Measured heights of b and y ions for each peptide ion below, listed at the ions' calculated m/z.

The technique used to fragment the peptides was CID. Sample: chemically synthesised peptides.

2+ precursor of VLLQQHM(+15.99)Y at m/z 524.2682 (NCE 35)
182.081:14 <y1>;213.160:41 <b2>;297.621:2 <y4++>;326.244:14 <b3>;329.117:8 <y2>;
360.214:2 <b6++>;361.650:2 <y5++>;418.192:74 <y6++>;433.731:60 <b7++>;454.302:10 <b4>;
466.175:21 <y3>;474.734:24 <y7++>;582.361:6 <b5>;594.234:26 <y4>;719.420:7 <b6>;
722.293:40 <y5>;835.377:100 <y6>;866.455:12 <b7>;948.461:4 <y7>

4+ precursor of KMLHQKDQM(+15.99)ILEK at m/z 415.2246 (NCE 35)
130.575:5 <b2++>;147.113:8 <y1>;255.646:6 <b4++>;276.155:4 <y2>;319.676:1 <b5++>;
325.183:3 <y5++>;373.227:3 <b3>;383.723:6 <b6++>;386.192:6 <b9+++>;389.239:28 <y3>;
423.886:6 <b10+++>;429.224:10 <y10+++>;441.237:9 <b7++>;446.726:14 <y7++>;461.581:8 <b11+++>;
466.919:16 <y11+++>;502.324:14 <y4>;505.266:25 <b8++>;510.773:100 <y8++>;574.803:16 <y9++>;
578.784:3 <b9++>;635.326:4 <b10++>;643.332:6 <y10++>;649.359:1 <y5>;691.868:9 <b11++>;
699.874:4 <y11++>

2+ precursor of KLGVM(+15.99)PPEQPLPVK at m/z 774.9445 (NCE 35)
246.181:1 <y2>;299.208:1 <b3>;343.234:25 <y3>;370.212:3 <b7++>;398.276:7 <b4>;
454.266:2 <y8++>;456.318:2 <y4>;498.763:4 <b9++>;502.792:7 <y9++>;545.312:15 <b5>;
547.289:7 <b10++>;553.371:12 <y5>;576.310:7 <y10++>;603.831:5 <b11++>;642.364:4 <b6>;
652.358:4 <b12++>;654.355:2 <y12++>;681.429:5 <y6>;701.892:5 <b13++>;710.897:27 <y13++>;
739.417:4 <b7>;810.472:2 <y7>;868.460:11 <b8>;907.525:6 <y8>;996.518:14 <b9>;
1004.578:100 <y9>;1093.571:1 <b10>;1151.613:22 <y10>;1206.655:44 <b11>;1250.681:1 <y11>;
1307.703:9 <y12>;1402.776:5 <b13>;1420.787:4 <y13>

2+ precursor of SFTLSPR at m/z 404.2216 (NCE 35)
235.108:45 <b2>;272.172:4 <y2>;287.171:7 <y5++>;336.155:15 <b3>;359.204:25 <y3>;
360.706:5 <y6++>;449.239:9 <b4>;472.288:21 <y4>;536.271:3 <b5>;573.336:100 <y5>

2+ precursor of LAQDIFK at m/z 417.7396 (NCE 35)
147.113:3 <y1>;185.128:32 <b2>;294.181:7 <y2>;313.187:4 <b3>;325.679:7 <y5++>;
361.198:4 <y6++>;407.265:5 <y3>;428.214:3 <b4>;522.292:15 <y4>;541.298:3 <b5>;
650.351:100 <y5>;688.366:4 <b6>;721.388:25 <y6>

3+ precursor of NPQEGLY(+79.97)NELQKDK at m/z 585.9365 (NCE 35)
212.103:5 <b2>;262.140:5 <y2>;316.192:10 <y5++>;340.162:10 <b3>;390.235:10 <y3>;
437.735:10 <y7++>;469.204:14 <b4>;518.293:14 <y4>;559.250:62 <y8++>;615.792:19 <y9++>;
631.377:14 <y5>;639.310:5 <b6>;644.303:100 <y10++>;708.824:71 <y11++>;772.853:10 <y12++>;
805.348:10 <b13++>;821.380:29 <y13++>

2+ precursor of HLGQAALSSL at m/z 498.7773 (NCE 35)
219.134:30 <y2>;251.150:2 <b2>;254.137:2 <b5++>;306.166:55 <y3>;346.198:11 <b7++>;
389.714:12 <b8++>;419.250:28 <y4>;433.230:47 <b9++>;436.230:4 <b4>;490.287:41 <y5>;
507.267:5 <b5>;561.324:3 <y6>;578.305:29 <b6>;691.389:100 <b7>;778.421:47 <b8>;
865.453:25 <b9>

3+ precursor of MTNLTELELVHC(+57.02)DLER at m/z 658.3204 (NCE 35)
233.095:5 <b2>;347.138:5 <b3>;415.185:4 <y6++>;417.246:2 <y3>;460.222:7 <b4>;
464.719:2 <y7++>;521.261:5 <y8++>;561.270:3 <b5>;585.782:6 <y9++>;641.329:7 <b11++>;
642.324:16 <y10++>;690.313:1 <b6>;692.303:3 <y5>;706.846:21 <y11++>;757.369:82 <y12++>;
803.397:1 <b7>;813.911:23 <y13++>;829.362:4 <y6>;870.933:100 <y14++>;921.457:50 <y15++>;
928.431:2 <y7>;932.439:1 <b8>

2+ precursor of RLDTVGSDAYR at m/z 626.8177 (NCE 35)
270.192:4 <b2>;306.143:1 <y5++>;321.682:5 <b6++>;338.182:2 <y2>;385.219:41 <b3>;
409.219:80 <y3>;486.267:4 <b4>;524.246:2 <y4>;585.336:6 <b5>;611.278:2 <y5>;
642.357:3 <b6>;668.300:7 <y6>;729.389:4 <b7>;767.368:7 <y7>;844.416:100 <b8>;
868.416:69 <y8>;915.453:14 <b9>;983.443:9 <y9>;1078.516:15 <b10>;1096.527:10 <y10>